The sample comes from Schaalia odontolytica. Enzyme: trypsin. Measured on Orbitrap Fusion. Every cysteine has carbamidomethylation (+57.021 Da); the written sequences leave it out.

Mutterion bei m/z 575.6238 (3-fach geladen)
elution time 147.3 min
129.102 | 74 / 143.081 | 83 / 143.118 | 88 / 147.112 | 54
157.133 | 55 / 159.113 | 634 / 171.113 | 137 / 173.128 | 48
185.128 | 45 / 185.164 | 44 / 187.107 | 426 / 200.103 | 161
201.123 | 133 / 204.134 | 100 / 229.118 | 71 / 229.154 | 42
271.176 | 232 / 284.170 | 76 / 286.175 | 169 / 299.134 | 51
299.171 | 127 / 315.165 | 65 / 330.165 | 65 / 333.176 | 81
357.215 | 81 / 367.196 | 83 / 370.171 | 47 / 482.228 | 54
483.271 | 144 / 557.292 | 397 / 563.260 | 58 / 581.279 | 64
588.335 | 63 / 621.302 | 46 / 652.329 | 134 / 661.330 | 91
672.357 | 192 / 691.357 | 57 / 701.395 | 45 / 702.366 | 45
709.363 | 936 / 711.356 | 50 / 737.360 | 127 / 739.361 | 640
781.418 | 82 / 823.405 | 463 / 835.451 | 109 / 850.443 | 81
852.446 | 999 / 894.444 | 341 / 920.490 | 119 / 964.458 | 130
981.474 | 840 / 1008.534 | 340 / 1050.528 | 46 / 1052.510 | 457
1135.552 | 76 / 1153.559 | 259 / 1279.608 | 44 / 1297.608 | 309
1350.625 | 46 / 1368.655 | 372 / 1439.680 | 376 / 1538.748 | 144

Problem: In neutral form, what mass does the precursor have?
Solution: The m/z less the proton mass (1.00728), all multiplied by 3, is 1723.850 Da.

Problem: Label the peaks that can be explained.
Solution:
m/z 147.112: y1
m/z 284.170: y2
m/z 483.271: y4
m/z 709.363: y6
m/z 823.405: y7
m/z 894.444: y8
m/z 981.474: y9
m/z 1052.510: y10
m/z 1153.559: y11
m/z 1297.608: y13
m/z 1368.655: y14
m/z 1439.680: y15
m/z 1538.748: y16
m/z 187.107: b2
m/z 286.175: b3
m/z 357.215: b4
m/z 129.102: y1-H2O
m/z 691.357: y6-H2O
m/z 964.458: y9-NH3
m/z 482.228: y9-H2O(2+)
m/z 1135.552: y11-H2O
m/z 1279.608: y13-H2O
m/z 1350.625: y14-H2O
m/z 159.113: a2
m/z 143.081: AA internal
m/z 143.118: VA-CO internal
m/z 171.113: VA internal
m/z 200.103: AQ internal
m/z 299.171: VAAG internal
m/z 370.171: SANP internal
m/z 563.260: PEAQH internal

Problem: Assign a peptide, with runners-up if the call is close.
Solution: SVVAAGSTASANPEAQHK
Chance of being right: 99%

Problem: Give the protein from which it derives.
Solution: Extracellular solute-binding protein (FOC40_02760, A0A857A5Y4), residues 324 to 341; number of other genes with the same peptide: 3.